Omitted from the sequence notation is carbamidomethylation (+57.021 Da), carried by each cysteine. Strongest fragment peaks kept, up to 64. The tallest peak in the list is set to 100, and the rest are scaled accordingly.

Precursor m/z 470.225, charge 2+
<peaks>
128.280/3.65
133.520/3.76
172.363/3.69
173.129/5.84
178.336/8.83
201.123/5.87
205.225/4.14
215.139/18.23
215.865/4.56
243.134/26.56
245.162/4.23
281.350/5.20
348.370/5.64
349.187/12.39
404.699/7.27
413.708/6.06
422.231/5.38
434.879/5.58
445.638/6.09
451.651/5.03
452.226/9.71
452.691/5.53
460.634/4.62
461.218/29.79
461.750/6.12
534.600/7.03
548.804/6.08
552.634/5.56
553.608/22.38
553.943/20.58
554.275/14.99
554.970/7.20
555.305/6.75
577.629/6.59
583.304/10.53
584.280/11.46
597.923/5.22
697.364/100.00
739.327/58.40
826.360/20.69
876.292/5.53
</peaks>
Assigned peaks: 739.327 y6; 461.218 precursor-H2O++; 826.360 y7; 201.123 b2; 173.129 a2
Rank 1: LSNEDAYK, good
Mods: none; Molecular formula: C40H62N10O16; Backbone bonds with an ion: 2 of 7; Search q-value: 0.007; Residues the ladder does not order: N3-K8

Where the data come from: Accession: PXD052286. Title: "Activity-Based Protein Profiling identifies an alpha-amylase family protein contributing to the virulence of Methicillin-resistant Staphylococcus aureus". Sample source (organism): Staphylococcus aureus. Sample details: strain: USA300 JE2; material: cells; medium: tryptic soy agar with 100 mM MgCl2; time: 24 h growth; extract: streptavidin enrichment of probe-labelled proteins. Proteolysis: trypsin. MS instrument: LTQ Orbitrap | fragmentation: CID.